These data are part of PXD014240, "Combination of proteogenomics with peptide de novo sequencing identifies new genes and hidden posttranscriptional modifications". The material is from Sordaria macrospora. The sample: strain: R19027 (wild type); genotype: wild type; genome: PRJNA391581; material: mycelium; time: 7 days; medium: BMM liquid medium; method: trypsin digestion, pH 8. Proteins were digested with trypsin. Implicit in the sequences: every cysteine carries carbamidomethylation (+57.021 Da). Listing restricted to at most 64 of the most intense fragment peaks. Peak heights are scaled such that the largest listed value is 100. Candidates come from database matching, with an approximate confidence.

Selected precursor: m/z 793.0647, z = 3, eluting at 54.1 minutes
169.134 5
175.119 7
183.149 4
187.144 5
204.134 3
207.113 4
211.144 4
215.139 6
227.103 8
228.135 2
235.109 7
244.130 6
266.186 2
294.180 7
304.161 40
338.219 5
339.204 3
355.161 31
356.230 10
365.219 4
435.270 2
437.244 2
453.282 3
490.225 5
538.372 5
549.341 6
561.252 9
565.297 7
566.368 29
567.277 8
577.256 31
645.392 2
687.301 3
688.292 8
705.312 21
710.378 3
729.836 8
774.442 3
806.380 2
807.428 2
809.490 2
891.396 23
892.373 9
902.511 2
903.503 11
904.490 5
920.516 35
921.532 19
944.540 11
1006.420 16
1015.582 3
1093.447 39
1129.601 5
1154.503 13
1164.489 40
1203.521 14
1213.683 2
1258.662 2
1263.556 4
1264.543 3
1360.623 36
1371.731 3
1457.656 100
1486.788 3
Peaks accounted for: 175.119 -> y1, 304.161 -> y2, 490.225 -> y4, 577.256 -> y5, 705.312 -> y6, 891.396 -> y7, 1006.420 -> y8, 1093.447 -> y9, 1164.489 -> y10, 1263.556 -> y11, 1360.623 -> y12, 1457.656 -> y13, 356.230 -> b3, 453.282 -> b4, 566.368 -> b5, 920.516 -> b8, 1213.683 -> b11, 1486.788 -> b14, 687.301 -> y6-H2O, 688.292 -> y6-NH3, 338.219 -> b3-H2O, 339.204 -> b3-NH3, 435.270 -> b4-H2O, 549.341 -> b5-NH3, 774.442 -> b7-H2O, 902.511 -> b8-H2O, 538.372 -> a5, 183.149 -> LP-CO internal, 211.144 -> LP internal, 227.103 -> PE internal, 228.135 -> NL internal, 294.180 -> PPV internal, 355.161 -> PEQ internal, 365.219 -> PPVA internal, 565.297 -> PLPEQ internal, 567.277 -> PPVASD internal
Candidates:
- KNLPLPEQPPVASDWQSADER: 0.99
Mods: none
Molecular formula: C104H161N29O35
Backbone bonds with an ion: 15 of 20
From protein: Uncharacterized protein (SMACR_07838, A0A8S8ZTI9)
Position in protein: 80-100
Protein's organism: Sordaria macrospora
Observed mass: 2376.172 Da
Probable co-eluting peptide: TIIENAGLEGSVVVGK, 2+, precursor 793.44. Ions: 204.134 -> y2, 215.139 -> b2, 645.392 -> y7, 944.540 -> y10, 1015.582 -> y11, 1258.662 -> y13